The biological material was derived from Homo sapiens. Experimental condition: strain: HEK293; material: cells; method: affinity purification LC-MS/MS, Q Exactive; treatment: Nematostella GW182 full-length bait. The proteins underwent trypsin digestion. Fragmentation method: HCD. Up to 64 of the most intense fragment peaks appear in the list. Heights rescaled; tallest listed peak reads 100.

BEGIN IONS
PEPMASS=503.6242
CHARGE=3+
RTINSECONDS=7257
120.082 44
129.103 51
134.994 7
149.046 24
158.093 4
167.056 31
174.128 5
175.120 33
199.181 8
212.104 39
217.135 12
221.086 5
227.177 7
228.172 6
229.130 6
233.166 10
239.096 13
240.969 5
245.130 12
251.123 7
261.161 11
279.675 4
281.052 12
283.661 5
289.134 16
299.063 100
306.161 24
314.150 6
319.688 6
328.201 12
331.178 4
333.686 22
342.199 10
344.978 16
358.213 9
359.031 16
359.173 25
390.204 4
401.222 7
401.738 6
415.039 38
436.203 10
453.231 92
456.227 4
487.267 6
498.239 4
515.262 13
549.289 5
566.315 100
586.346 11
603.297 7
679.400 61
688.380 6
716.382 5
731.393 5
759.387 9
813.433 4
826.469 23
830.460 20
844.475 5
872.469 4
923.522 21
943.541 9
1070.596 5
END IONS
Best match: VKPNFPFLLFMR - firm
Modifications: none | Formula: C75H113N17O14S | Monoisotopic mass: 1507.8374 Da | Mass error: +8.9 ppm | Intensity explained: 60% | Backbone bonds with an ion: 9 of 11 | Species: Homo sapiens | Observed mass: 1507.851 Da
Fragment assignments: y_1 at 175.120, y_2 at 306.161, y_3 at 453.231, y_4 at 566.315, y_4^2 at 283.661, y_5 at 679.400, y_6 at 826.469, y_7 at 923.522, y_8 at 1070.596, b_2 at 228.172, b_6^2 at 342.199, b_7 at 830.460, b_8 at 943.541, y_1-17 at 158.093, y_2-17 at 289.134, y_3-17 at 436.203, y_4-17 at 549.289, b_6-17^2 at 333.686, b_7-17 at 813.433, internal LL-28 at 199.181, internal PN at 212.104, internal FP-28 at 217.135, internal LL at 227.177, internal FL-28 at 233.166, internal FP at 245.130, internal FL at 261.161, internal PFL at 358.213, internal PNF at 359.173, internal PNFP at 456.227, internal KPNF at 487.267, internal PNFPF at 603.297, internal PNFPFL at 716.382, immonium F at 120.082